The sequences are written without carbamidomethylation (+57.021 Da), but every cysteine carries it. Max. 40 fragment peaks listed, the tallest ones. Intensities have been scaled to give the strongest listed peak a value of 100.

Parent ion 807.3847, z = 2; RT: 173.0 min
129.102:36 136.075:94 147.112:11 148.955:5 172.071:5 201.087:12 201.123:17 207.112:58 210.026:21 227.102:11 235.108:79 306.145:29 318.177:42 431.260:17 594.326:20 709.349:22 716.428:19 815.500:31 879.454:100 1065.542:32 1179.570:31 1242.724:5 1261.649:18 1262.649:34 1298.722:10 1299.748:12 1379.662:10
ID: YAAENWGLDYLGNK (confidence 0.99)
Modifications: none
Theoretical neutral mass: 1612.7522 Da
Mass error: +1.7 ppm
Share of listed intensity explained: 77%
Bonds covered: 10 of 13
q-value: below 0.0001
Observed mass: 1612.755 Da
Order taken from the database: Y1-A2, G7-L8, G12-N13
Annotation:
- y1-H2O, 129.102
- immonium Y, 136.075
- y1, 147.112
- int(GN), 172.071
- int(AE), 201.087
- a2, 207.112
- b2, 235.108
- b3, 306.145
- y3, 318.177
- y4, 431.260
- y5, 594.326
- y6, 709.349
- y8, 879.454
- y9, 1065.542
- y10, 1179.570
- y12, 1379.662

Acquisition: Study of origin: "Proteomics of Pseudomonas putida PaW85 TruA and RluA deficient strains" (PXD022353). The sample was sourced from Pseudomonas putida KT2440. Proteins were digested with trypsin. Recorded on LTQ Orbitrap XL.